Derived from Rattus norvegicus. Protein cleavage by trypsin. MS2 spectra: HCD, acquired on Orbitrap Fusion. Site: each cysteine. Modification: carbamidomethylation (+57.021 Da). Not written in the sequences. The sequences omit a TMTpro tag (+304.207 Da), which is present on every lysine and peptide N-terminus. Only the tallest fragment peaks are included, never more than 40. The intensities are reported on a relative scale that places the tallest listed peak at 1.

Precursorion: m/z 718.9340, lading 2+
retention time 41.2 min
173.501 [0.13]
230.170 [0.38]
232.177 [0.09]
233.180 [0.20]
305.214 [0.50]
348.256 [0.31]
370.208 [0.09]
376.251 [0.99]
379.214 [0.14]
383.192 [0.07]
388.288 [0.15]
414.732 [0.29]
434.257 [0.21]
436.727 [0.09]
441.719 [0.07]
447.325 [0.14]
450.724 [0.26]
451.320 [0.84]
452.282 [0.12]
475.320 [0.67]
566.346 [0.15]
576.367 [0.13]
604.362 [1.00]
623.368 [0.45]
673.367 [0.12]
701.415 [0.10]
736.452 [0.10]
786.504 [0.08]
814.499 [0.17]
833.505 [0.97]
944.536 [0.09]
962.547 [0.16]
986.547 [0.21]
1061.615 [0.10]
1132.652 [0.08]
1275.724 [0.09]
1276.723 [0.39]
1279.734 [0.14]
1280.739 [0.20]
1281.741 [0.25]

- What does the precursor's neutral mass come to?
  A neutral mass of 1435.853 Da follows from (m/z − 1.00728) × 2.

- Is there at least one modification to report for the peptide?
  No reportable modification.

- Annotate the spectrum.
  305.214 whole tag; 348.256 a1; 376.251 b1; 383.192 internal PLGD; 447.325 a2; 451.320 y1; 475.320 b2; 566.346 y2; 576.367 a3; 604.362 b3; 623.368 y3; 701.415 b4; 736.452 y4; 786.504 a5; 814.499 b5; 833.505 y5; 944.536 y6-H2O; 962.547 y6; 986.547 b7; 1061.615 y7

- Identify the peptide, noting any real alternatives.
  AVEPLGDK
How sure: near certain, 99%

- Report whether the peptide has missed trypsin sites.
  Missed sites: 0.

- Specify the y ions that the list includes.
  y1, y2, y3, y4, y5, y6 and y7.

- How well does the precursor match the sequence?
  By calculation the m/z is 718.9339, which means an error of +0.2 ppm.

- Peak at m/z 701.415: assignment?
  At m/z 701.415 the ion is b4, which denotes the first 4 residues (AVEP), charge 1+.